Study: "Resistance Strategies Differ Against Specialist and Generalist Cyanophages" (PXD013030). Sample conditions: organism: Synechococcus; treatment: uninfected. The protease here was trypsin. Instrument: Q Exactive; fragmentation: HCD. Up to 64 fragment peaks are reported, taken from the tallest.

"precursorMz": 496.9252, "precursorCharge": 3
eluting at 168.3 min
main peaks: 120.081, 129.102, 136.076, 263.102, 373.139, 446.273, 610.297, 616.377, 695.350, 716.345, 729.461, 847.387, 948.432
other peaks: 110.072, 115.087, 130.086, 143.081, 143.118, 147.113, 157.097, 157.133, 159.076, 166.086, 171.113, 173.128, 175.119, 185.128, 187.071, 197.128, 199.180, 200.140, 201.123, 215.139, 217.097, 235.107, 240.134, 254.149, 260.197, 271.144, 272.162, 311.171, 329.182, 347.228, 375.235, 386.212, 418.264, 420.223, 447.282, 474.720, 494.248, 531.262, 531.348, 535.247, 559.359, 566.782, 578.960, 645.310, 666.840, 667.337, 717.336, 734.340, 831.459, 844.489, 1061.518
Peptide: VGLSALTMAEH[Carbamidomethyl]FR (toss-up, 55%); VGLSALTMAE[Carbamidomethyl]HFR (long shot, 15%)
Precursor neutral mass: 1487.754 Da
Fragment matches, taking the likeliest candidate:
110.072 imm. H
120.081 imm. F
129.102 a(2)
157.097 b(2)
175.119 y(1)
254.149 internal LSA-H2O
272.162 internal LSA
329.182 internal GLSA
474.720 y(7)++
531.262 y(8)++
566.782 y(9)++
610.297 y(10)++
645.310 y(4)
666.840 y(11)++
667.337 y(11)++ isotope
695.350 y(12)++
716.345 y(5)
847.387 y(6)
948.432 y(7)
1061.518 y(8)